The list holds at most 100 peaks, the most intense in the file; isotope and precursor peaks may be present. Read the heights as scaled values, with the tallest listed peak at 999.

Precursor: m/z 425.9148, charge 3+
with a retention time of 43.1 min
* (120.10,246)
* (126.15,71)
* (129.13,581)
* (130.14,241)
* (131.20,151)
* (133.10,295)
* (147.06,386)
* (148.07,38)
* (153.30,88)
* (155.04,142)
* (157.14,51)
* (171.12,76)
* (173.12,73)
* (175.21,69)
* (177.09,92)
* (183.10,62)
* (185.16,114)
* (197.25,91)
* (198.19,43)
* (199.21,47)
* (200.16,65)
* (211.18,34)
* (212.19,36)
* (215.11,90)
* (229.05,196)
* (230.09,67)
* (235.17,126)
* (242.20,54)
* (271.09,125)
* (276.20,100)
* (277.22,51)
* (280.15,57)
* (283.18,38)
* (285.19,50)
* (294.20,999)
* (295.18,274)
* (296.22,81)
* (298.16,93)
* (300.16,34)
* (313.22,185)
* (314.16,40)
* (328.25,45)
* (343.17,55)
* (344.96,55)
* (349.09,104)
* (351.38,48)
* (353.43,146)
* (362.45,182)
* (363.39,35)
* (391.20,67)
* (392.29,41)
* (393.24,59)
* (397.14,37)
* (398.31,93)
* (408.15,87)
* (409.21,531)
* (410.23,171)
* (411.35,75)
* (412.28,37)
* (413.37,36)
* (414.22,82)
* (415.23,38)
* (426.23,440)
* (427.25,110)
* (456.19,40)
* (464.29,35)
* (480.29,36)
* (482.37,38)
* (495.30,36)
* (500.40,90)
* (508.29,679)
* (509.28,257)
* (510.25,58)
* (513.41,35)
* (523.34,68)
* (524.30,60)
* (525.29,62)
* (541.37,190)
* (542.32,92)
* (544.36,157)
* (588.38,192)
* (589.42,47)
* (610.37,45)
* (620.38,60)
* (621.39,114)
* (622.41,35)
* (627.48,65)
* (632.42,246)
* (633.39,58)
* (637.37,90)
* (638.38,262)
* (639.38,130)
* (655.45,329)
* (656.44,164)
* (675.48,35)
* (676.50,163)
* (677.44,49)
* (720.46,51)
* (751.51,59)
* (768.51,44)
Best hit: KIALDNIVDFK
Assignment confidence: 99%
PTMs: none | Molecular formula: C59H98N14O17 | Calculated monoisotopic mass: 1274.7234 Da | Bonds covered: 8 of 10 | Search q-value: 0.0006 | From protein: PpiC-type peptidyl-prolyl cis-trans isomerase (Ccel_0751, B8I7X2) | Taxon: Ruminiclostridium cellulolyticum | Precursor neutral mass: 1274.723 Da | Order taken from the database: K1-I2, L4-D5
Annotation:
147.06 → y1
294.20 → y2
409.21 → y3
508.29 → y4
621.39 → y5
242.20 → b2
313.22 → b3
541.37 → b5
271.09 → b5(2+)
655.45 → b6
328.25 → b6(2+)
768.51 → b7
129.13 → y1-H2O
276.20 → y2-H2O
391.20 → y3-H2O
637.37 → b6-H2O
285.19 → a3
398.31 → a4
120.10 → F immonium
410.23 → y3 isotope
509.28 → y4 isotope
542.32 → b5 isotope
622.41 → y5 isotope
656.44 → b6 isotope

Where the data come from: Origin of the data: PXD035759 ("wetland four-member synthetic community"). Recorded for this sample: organism: Ruminiclostridium cellulolyticum + Desulfovibrio vulgaris + Methanospirillum hungatei + Methanosaeta concilii; strain: H10 + Hildenborough + JF-1 + GP6; material: cells (quad-culture cell pellet); medium: modified VM medium with 10 g/L cellulose. Cleavage enzyme: trypsin. Instrument: LTQ Orbitrap Elite; fragmentation: HCD. Fragments were measured at unit resolution, so match them within 0.5 m/z.